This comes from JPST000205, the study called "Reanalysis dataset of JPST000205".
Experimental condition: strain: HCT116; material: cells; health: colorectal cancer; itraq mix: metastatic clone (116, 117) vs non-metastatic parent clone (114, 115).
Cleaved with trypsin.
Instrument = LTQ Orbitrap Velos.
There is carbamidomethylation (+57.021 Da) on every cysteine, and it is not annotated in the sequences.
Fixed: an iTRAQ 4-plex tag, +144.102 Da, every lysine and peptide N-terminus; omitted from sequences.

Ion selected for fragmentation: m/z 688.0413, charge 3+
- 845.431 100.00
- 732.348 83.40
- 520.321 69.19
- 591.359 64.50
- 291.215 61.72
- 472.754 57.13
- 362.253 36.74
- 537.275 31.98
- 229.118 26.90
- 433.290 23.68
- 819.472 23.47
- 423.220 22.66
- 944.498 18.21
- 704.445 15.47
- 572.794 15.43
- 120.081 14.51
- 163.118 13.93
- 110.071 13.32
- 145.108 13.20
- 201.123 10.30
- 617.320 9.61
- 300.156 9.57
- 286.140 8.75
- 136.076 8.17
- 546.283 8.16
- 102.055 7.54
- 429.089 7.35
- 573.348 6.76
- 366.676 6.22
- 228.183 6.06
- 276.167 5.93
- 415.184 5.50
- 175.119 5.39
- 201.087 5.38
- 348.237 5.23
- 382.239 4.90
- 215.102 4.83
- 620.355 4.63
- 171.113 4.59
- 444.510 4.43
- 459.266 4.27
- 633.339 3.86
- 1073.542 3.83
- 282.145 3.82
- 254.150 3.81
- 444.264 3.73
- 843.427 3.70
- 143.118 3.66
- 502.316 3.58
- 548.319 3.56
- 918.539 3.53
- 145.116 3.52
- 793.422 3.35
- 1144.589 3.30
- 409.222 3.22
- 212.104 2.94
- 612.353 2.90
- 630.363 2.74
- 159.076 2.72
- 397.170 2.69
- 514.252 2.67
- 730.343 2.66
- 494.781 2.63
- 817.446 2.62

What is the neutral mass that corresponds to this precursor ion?
It comes to 2061.102 Da, via (m/z − 1.00728) × 3.

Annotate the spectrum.
291.215 = y1, 362.253 = y2, 433.290 = y3, 520.321 = y4, 591.359 = y5, 704.445 = y6, 819.472 = y7, 918.539 = y8, 546.283 = b3, 617.320 = b4, 732.348 = b5, 845.431 = b6, 944.498 = b7, 1073.542 = b8, 1144.589 = b9, 502.316 = y4-H2O, 573.348 = y5-H2O, 143.118 = int(AV-CO), 159.076 = int(AS), 171.113 = int(AV), 201.087 = int(EA), 201.123 = int(DI-CO), 215.102 = int(VD), 229.118 = int(DI), 286.140 = int(AVD), 300.156 = int(ADI), 415.184 = int(EAVD), 102.055 = imm. E, 145.108 = whole tag

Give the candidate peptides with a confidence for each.
1) ICQADIVEAVDIASAAK (secure, 99%)

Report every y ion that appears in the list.
y1, y2, y3, y4, y5, y6, y7 and y8.

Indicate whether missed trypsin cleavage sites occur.
The peptide contains none.